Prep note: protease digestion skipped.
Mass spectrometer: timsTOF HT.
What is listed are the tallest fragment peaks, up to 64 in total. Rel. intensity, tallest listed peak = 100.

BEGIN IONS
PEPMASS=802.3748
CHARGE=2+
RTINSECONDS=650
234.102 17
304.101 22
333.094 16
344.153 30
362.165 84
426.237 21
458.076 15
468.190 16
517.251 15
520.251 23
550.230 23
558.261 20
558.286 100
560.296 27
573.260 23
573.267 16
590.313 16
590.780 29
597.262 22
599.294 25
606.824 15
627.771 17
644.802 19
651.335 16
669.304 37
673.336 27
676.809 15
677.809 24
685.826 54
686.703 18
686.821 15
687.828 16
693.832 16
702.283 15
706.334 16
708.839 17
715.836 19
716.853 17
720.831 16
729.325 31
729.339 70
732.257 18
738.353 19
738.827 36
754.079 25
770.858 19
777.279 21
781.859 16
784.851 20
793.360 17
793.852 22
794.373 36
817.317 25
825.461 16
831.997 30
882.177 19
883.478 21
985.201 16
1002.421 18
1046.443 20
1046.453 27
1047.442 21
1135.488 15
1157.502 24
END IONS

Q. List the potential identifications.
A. (ac)-MEEGGRDKTPVQSQ
Assignment confidence: almost certain
Next best: -

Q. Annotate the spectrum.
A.
y3+	362.165
y5+	558.286
y12++	651.335
y13++	715.836
b6+	702.283
b7+	817.317
b9+	1046.453
b12++	685.826
b13++	729.339
y3-H2O+	344.153
b12-H2O++	676.809
b13-NH3++	720.831
p-H2O++	793.360
p-NH3++	793.852
TPVQ internal	426.237

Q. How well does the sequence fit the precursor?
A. The error is +2.7 ppm relative to the theoretical m/z of 802.3727.

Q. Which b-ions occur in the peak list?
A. b6, b7, b9, b12 and b13.

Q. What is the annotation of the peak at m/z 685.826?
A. The ion observed at m/z 685.826 is b12++. It represents the first 12 residues (MEEGGRDKTPVQ), charge 2+.